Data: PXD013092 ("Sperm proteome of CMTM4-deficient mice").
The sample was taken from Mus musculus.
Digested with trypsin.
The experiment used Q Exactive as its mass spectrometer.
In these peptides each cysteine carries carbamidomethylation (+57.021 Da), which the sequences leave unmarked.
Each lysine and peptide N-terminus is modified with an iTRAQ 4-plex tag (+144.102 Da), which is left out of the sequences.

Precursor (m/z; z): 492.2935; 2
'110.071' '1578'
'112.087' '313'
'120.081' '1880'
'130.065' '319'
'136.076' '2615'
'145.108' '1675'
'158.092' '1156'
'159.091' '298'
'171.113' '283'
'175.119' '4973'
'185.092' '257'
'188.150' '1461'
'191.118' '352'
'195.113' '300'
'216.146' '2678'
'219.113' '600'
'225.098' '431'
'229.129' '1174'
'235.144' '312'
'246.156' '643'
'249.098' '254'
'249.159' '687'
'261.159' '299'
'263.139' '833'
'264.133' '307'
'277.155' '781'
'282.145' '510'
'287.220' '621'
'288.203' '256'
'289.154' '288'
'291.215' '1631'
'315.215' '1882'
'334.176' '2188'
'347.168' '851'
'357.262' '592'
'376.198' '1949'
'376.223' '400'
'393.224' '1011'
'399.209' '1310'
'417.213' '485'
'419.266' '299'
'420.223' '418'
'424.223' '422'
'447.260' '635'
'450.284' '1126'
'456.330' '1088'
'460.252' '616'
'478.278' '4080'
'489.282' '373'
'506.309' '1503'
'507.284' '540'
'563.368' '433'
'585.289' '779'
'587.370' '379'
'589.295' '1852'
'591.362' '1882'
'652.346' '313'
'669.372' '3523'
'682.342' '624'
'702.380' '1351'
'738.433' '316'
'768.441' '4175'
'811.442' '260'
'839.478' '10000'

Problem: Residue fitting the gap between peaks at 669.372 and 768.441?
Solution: gap=99.069; residue=valine (V); residue mass=99.068

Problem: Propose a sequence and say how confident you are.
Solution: AVYIFAR
How sure: confident, 99%

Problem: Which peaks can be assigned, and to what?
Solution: 175.119 = y1, 246.156 = y2, 393.224 = y3, 506.309 = y4, 669.372 = y5, 768.441 = y6, 216.146 = b1, 315.215 = b2, 478.278 = b3, 591.362 = b4, 738.433 = b5, 158.092 = y1-NH3, 229.129 = y2-NH3, 376.198 = y3-NH3, 489.282 = y4-NH3, 652.346 = y5-NH3, 188.150 = a1, 287.220 = a2, 450.284 = a3, 563.368 = a4, 191.118 = FA-CO internal, 219.113 = FA internal, 235.144 = VY-CO internal, 249.159 = YI-CO internal, 261.159 = IF internal, 263.139 = VY internal, 277.155 = YI internal, 376.223 = VYI internal, 424.223 = YIF internal, 112.087 = imm. R-NH3, 120.081 = imm. F, 136.076 = imm. Y, 145.108 = tag ion

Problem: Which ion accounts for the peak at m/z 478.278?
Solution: m/z 478.278 is due to b3, that is, the first 3 residues (AVY), charge 1+.

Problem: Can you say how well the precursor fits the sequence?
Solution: The calculated m/z is 492.2934, so the error is +0.3 ppm.

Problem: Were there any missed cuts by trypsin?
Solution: No site was missed.